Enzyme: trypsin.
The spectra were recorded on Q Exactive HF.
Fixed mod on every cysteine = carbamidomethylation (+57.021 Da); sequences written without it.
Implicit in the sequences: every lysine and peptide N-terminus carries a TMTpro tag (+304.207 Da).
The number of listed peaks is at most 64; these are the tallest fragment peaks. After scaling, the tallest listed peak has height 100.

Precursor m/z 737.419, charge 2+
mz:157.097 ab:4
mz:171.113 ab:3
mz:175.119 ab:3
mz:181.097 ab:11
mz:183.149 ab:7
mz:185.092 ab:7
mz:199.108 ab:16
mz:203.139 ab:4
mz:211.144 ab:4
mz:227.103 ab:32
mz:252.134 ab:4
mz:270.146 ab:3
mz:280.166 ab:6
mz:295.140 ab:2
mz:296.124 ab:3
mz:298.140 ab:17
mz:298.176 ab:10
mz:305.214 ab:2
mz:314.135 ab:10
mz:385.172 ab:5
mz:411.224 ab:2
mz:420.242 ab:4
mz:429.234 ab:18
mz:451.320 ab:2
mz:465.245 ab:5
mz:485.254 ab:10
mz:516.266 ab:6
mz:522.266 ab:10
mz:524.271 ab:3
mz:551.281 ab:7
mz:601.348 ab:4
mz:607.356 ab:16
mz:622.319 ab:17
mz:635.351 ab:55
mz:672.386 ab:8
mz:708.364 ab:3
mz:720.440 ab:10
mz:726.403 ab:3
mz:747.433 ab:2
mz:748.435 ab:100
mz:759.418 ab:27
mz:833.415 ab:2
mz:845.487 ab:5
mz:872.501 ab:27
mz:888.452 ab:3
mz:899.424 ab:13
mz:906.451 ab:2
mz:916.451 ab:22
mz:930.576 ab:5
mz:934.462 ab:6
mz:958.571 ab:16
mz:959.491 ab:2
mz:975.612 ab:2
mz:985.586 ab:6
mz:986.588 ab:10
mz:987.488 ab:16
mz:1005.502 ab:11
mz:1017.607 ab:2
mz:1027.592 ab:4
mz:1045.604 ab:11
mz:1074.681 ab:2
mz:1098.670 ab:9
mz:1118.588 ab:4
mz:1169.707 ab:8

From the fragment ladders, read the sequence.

A neutral mass of 1472.823 Da follows from the precursor at m/z 737.419 with charge 2+.

y ladder, starting at 19.018 for water plus a proton, read from the C-terminus:
y2 203.139: +184.121 = a gap that may be A + L/I (this step gives no order)
y4 429.234: +226.095 = a gap that may be E + P (this step gives no order)
y5 516.266: +87.032 = S
y7 726.403: +210.137 = a gap that may be L/I + P (this step gives no order)
Last y -> MH+ (whole peptide): 747.43 = an unread stretch

We read the b series from the N-terminus, starting from a proton (1.007):
b1 465.245: +464.238 = C(+57.02) with the terminal +304.21
b2 522.266: +57.021 = G
b3 635.351: +113.085 = L/I
b4 748.435: +113.084 = L/I
b5 845.487: +97.052 = P
b6 958.571: +113.084 = L/I
b7 1045.604: +87.033 = S

Reading, N- to C-terminus: CGLLPLS<gap 226.095><gap 184.121> (unresolved stretches are given as masses). Mass does not tell L from I, so L stands for either.

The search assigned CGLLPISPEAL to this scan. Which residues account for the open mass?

226.095 Da is PE, whose residues add up to 226.095.
184.121 Da is AL, whose residues add up to 184.121.
Whole peptide: calculated 1472.823 Da, measured 1472.823.

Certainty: 0.99
Peaks accounted for: y(2) (203.139), y(4) (429.234), y(5) (516.266), y(7) (726.403), b(1) (465.245), b(2) (522.266), b(3) (635.351), b(4) (748.435), b(5) (845.487), b(6) (958.571), b(7) (1045.604), y(4)-H2O (411.224), b(7)-H2O (1027.592), a(3) (607.356), a(4) (720.440), a(6) (930.576), a(7) (1017.607), int(PIS-H2O) (280.166), int(SPE-H2O) (296.124), int(PEA) (298.140), int(PIS) (298.176), int(SPE) (314.135), int(SPEA) (385.172), int(PISPE) (524.271), intact tag (305.214)